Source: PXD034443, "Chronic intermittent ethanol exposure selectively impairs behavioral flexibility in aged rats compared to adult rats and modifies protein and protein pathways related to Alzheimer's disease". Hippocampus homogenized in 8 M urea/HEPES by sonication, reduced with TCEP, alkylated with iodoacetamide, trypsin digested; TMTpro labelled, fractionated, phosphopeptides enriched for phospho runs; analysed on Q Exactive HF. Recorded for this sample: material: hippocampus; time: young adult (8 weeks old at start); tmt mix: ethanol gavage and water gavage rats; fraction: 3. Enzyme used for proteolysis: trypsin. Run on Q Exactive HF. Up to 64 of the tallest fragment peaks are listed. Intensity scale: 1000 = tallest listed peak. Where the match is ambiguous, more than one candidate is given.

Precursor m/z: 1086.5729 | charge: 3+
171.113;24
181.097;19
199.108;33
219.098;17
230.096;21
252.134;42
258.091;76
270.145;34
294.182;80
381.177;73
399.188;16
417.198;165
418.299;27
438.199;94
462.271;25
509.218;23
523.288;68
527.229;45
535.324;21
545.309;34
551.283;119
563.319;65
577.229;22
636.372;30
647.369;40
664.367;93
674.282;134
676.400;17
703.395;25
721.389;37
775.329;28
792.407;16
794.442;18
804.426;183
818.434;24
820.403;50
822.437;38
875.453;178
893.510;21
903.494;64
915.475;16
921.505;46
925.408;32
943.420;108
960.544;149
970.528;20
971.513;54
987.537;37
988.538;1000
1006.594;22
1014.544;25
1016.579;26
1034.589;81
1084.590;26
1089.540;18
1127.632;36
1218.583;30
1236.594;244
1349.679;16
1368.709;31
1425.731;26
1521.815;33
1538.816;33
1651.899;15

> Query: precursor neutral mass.
Evaluating 3 × (m/z − 1.00728) gives 3256.697 Da.

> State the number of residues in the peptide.
A total of 30 residues.

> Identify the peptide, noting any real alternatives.
[+304.2071]-LNDNGGLPPGEGLLGTVLPPVPATPC[+57.0215]PTAE
Estimated probability: 99%
Runners-up: none found

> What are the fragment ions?
988.538,b7
1236.594,y12
875.453,b6
417.198,y4
960.544,a7
674.282,y6
551.283,int PPGEGL
943.420,y9
438.199,int PPGEG
294.182,int PPV
258.091,int PC[+57.0215]
381.177,int PPGE
563.319,int PPVPAT
971.513,b7-NH3
527.229,int PATPC[+57.0215]
252.134,int PPG
647.369,b3
270.145,int PAT
1538.816,b13
199.108,int TP
925.408,y9-H2O
1368.709,b11
1218.583,y12-H2O
775.329,y7
418.299,b1
1425.731,b12
462.271,int PPVPA
818.434,b5
171.113,int GL
577.229,y5
230.096,int PC[+57.0215]-CO
970.528,b7-H2O
181.097,int TP-H2O
219.098,y2
1349.679,y13
399.188,y4-H2O
1651.899,b14

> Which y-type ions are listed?
y2, y4, y5, y6, y7, y9, y12 and y13.